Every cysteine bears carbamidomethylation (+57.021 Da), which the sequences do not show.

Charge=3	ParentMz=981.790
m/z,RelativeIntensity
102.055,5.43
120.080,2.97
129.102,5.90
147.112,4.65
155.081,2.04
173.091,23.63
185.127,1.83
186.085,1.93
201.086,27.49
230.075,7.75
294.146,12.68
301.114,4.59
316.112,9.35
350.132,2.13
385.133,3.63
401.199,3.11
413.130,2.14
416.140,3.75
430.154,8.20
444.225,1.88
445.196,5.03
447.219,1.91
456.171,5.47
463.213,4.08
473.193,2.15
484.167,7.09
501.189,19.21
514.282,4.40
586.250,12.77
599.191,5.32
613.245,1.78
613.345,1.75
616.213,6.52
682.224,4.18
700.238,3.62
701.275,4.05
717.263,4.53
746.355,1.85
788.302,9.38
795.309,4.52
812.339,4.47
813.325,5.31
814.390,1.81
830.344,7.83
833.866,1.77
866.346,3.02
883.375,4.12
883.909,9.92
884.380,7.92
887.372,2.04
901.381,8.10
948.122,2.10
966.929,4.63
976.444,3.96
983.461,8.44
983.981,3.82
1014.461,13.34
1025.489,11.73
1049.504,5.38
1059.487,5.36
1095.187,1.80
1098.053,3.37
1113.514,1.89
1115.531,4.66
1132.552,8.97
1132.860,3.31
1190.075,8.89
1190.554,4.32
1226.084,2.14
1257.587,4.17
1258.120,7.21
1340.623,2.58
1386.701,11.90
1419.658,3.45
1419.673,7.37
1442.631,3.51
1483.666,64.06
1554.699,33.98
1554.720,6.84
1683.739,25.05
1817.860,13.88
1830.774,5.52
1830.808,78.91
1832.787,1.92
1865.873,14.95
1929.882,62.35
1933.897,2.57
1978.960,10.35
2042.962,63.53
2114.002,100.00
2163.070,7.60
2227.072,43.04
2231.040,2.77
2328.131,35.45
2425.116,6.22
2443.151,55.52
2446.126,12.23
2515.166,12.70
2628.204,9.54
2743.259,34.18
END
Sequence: AEDNADTLALVFEAPNQEKVSDYEM[+15.9949]K - 99%
Calculated monoisotopic mass: 2942.3491 Da
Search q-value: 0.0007
Stretches of unproven order: A1-E2, P15-K19, Y23-E24
Fragment assignments:
102.055 → immonium E
120.080 → immonium F
129.102 → y1-H2O
147.112 → y1
173.091 → a2
185.127 → internal LA
186.085 → internal NA
201.086 → b2
230.075 → internal DN
294.146 → y2
301.114 → internal DNA
316.112 → b3
401.199 → internal ADTL
413.130 → b4-NH3
416.140 → internal DNAD
430.154 → b4
447.219 → internal VFEA
473.193 → a5
484.167 → b5-NH3
501.189 → b5
586.250 → y4
599.191 → b6-NH3
616.213 → b6
700.238 → b7-NH3
701.275 → y5
717.263 → b7
788.302 → y6
812.339 → b8-H2O
813.325 → b8-NH3
830.344 → b8
833.866 → y14-NH3++
883.375 → b9-H2O
887.372 → y7
901.381 → b9
1014.461 → b10
1113.514 → b21-NH3++
1257.587 → y22++
1419.658 → y12-CH4SO
1483.666 → y12
1554.720 → y13
1683.739 → y14
1830.808 → y15
1865.873 → y16-CH4SO
1929.882 → y16
1978.960 → y17-CH4SO
2042.962 → y17
2114.002 → y18
2163.070 → y19-CH4SO
2227.072 → y19
2328.131 → y20
2425.116 → y21-H2O
2443.151 → y21
2628.204 → y23
2743.259 → y24

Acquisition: The study's record names Homo sapiens and Mus musculus. Recorded for this sample: method: HCD, Orbitrap MS/MS peak list (MaxQuant). enzyme=trypsin. These are deconvoluted peaks, so an ion of higher charge, the precursor included, can appear at its 1+ m/z.